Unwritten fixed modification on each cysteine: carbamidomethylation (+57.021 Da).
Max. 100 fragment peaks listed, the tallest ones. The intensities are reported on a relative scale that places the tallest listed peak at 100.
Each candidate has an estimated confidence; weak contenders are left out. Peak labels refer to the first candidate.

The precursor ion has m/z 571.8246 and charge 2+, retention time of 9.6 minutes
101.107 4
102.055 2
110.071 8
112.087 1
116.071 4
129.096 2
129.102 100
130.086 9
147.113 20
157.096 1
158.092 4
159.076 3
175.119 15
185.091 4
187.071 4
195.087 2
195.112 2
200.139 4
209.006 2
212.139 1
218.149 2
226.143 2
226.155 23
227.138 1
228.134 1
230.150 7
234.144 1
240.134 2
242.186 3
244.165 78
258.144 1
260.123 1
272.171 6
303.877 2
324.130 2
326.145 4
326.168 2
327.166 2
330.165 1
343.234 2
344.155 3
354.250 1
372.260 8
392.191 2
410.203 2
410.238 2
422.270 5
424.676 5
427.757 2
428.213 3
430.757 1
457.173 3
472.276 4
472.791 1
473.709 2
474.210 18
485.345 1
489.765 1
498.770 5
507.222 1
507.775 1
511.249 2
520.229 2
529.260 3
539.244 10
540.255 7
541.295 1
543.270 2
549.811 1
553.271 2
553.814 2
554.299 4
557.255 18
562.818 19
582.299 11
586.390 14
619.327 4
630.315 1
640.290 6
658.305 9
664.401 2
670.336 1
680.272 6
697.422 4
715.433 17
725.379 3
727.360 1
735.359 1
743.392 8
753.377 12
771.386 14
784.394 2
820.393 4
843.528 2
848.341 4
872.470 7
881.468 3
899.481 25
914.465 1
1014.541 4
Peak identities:
129.102  y1-H2O
244.165  y2
899.481  b8
226.155  y2-H2O
147.113  y1
562.818  precursor-H2O^2
557.255  b5
715.433  y6
771.386  b7
586.390  y5
753.377  b7-H2O
539.244  b5-H2O
658.305  b6
130.086  y1-NH3
372.260  y3
743.392  a7
230.150  internal-TK
640.290  b6-H2O
498.770  b9^2
422.270  y7^2
697.422  y6-H2O
101.107  imm(K)
472.276  internal-KETL
881.468  b8-H2O
428.213  b4
529.260  a5
242.186  internal-LK
843.528  y7
240.134  internal-KE-H2O
102.055  imm(E)
410.203  b4-H2O
343.234  internal-TLK
354.250  y3-H2O
485.345  y4
212.139  internal-TK-H2O
489.765  b9-H2O^2
227.138  y2-NH3
258.144  internal-KE
472.791  y8^2
Ranked matches:
#1 [-17.0265]-QSTKETLKPK [0.99]
PTMs: cyclisation to pyroglutamate on the N-terminus | Elemental formula: C50H87N13O17 | Error: +0.3 ppm | Share of listed intensity explained: 69% | Measured neutral mass: 1141.635 Da

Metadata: The analysed material came from Homo sapiens. Experimental condition: material: right atrium biopsy; clinical group: mitral valve regurgitation; fraction: 2. Protease: trypsin. Fragment spectra were generated by HCD and measured on Q Exactive.